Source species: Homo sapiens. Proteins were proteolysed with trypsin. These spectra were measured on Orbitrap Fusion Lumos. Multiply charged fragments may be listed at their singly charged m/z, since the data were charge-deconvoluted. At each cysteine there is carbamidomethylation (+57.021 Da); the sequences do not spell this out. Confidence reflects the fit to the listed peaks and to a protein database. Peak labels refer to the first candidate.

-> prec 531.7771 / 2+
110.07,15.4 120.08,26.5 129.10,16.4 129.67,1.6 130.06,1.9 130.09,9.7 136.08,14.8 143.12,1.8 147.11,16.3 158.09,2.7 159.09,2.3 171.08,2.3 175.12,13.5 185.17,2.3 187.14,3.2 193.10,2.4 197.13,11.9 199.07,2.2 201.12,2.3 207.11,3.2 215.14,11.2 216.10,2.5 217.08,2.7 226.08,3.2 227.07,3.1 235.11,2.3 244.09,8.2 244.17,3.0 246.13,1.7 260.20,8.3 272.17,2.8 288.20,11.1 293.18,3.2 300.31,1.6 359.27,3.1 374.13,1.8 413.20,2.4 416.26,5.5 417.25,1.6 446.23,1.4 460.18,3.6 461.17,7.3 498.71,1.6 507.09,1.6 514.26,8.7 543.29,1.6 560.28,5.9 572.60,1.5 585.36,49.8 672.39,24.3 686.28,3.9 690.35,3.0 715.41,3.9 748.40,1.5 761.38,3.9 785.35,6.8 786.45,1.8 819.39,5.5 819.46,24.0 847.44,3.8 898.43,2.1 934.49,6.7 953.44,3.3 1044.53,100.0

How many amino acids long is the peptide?
It has 9 residues.

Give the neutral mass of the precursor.
Mass (neutral) 1061.540 Da, computed as (m/z − 1.00728) × 2.

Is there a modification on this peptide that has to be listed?
No modification to report.

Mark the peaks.
m/z 147.11: y1
m/z 260.20: y2
m/z 359.27: y3
m/z 585.36: y5
m/z 293.18: y5^2+
m/z 672.39: y6
m/z 819.46: y7
m/z 934.49: y8
m/z 244.09: b2
m/z 129.10: y1-H2O
m/z 130.09: y1-NH3
m/z 226.08: b2-H2O
m/z 227.07: b2-NH3
m/z 374.13: b3-NH3
m/z 460.18: b4-H2O
m/z 461.17: b4-NH3
m/z 686.28: b6-H2O
m/z 785.35: b7-H2O
m/z 898.43: b8-H2O
m/z 216.10: a2
m/z 207.11: int. FS-CO
m/z 235.11: int. FS
m/z 413.20: int. SPEV
m/z 120.08: imm F

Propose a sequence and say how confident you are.
QDFSPEVLK
Confidence: 99%

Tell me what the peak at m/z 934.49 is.
At m/z 934.49: y8, corresponding to the last 8 residues (DFSPEVLK), charge 1+.

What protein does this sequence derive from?
Rab3 GTPase-activating protein non-catalytic subunit (RAB3GAP2, Q9H2M9), residues 949 to 957.

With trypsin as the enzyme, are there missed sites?
No site was missed.